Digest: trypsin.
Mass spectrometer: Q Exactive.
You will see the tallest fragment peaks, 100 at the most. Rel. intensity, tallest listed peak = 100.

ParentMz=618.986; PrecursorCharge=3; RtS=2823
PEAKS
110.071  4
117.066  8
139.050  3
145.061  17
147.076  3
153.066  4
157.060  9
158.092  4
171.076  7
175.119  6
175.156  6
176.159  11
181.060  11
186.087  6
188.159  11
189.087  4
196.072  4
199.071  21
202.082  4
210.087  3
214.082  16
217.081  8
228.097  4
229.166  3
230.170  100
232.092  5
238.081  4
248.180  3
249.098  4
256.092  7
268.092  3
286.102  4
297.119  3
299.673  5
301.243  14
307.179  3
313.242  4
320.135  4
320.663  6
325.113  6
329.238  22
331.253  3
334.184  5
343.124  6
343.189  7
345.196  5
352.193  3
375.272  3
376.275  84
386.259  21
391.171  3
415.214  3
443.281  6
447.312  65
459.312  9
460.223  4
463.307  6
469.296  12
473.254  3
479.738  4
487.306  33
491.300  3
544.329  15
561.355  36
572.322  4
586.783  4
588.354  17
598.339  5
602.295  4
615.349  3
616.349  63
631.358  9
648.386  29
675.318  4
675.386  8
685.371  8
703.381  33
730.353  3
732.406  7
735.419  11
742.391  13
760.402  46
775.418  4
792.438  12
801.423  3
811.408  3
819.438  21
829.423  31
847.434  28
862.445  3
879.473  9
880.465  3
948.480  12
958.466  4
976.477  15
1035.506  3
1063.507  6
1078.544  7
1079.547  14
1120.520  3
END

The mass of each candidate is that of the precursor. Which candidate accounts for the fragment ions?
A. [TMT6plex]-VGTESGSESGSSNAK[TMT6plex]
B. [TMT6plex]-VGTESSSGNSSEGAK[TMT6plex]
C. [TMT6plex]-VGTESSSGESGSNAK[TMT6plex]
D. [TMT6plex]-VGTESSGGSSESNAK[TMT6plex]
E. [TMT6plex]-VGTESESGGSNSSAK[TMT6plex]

Answer: A
Totals of matched b and y ions: 17 for A, 7 for B, 11 for C, 10 for D and 11 for E.

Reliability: 99%
Fragment ions: SG-CO internal 117.066, SG internal 145.061, NA-CO internal 158.092, NA internal 186.087, ES-CO internal 189.087, ES-H2O internal 199.071, SN internal 202.082, SGS-H2O internal 214.082, ES internal 217.081, cleaved tag 230.170, SGS internal 232.092, a1 301.243, b1 329.238, y1 376.275, b2 386.259, y2 447.312, a3 459.312, b3-H2O 469.296, b3 487.306, y3-NH3 544.329, y3 561.355, a4 588.354, b4-H2O 598.339, b4 616.349, y4-NH3 631.358, y4 648.386, a5 675.386, b5-H2O 685.371, b5 703.381, a6 732.406, y5 735.419, b6-H2O 742.391, b6 760.402, y6-NH3 775.418, y6 792.438, a7 819.438, b7-H2O 829.423, b7 847.434, y7-NH3 862.445, y7 879.473, a8 948.480, b8-H2O 958.466, b8 976.477, a9 1035.506, b9 1063.507, b10 1120.520